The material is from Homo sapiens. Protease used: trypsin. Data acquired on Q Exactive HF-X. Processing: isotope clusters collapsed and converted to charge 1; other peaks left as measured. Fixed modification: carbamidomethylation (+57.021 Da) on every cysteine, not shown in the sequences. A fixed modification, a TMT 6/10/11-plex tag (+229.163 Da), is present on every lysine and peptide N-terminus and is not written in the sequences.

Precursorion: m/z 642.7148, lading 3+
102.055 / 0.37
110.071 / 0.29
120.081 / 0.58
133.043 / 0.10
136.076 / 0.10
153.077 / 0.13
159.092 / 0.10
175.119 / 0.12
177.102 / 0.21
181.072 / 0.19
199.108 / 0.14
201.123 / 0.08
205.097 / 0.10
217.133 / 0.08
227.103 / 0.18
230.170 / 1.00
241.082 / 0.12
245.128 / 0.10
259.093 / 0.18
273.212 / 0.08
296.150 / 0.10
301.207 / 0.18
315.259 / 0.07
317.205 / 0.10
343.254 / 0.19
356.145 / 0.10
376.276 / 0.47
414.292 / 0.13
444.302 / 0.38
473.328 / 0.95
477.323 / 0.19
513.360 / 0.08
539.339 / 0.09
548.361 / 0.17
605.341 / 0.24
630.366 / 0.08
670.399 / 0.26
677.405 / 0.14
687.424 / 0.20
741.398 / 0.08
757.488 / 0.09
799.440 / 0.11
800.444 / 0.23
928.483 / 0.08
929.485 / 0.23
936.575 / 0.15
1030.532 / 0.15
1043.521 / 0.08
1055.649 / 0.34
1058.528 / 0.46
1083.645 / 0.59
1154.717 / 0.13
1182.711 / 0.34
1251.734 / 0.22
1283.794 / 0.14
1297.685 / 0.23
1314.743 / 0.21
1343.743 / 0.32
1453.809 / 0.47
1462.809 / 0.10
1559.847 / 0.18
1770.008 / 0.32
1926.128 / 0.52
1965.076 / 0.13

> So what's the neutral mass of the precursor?
Applying (m/z − 1.00728) × 3 yields 1925.123 Da.

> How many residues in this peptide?
11 residues in total.

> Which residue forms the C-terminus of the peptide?
The residue is lysine (K).

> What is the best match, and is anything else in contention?
ALSEFFKGDPK [almost certain]

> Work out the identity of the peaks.
ion	m/z
immonium E	102.055
immonium F	120.081
intact tag	230.170
a1	273.212
b1	301.207
y1	376.276
b2	414.292
y2	473.328
b4	630.366
b9	1453.809
p	1926.128

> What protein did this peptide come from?
Isoform 8 of Filamin-B (FLNB, O75369-8), residues 1478 to 1488.

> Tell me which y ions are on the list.
y1 and y2.

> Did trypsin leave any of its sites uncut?
1; cleavage was missed after K7.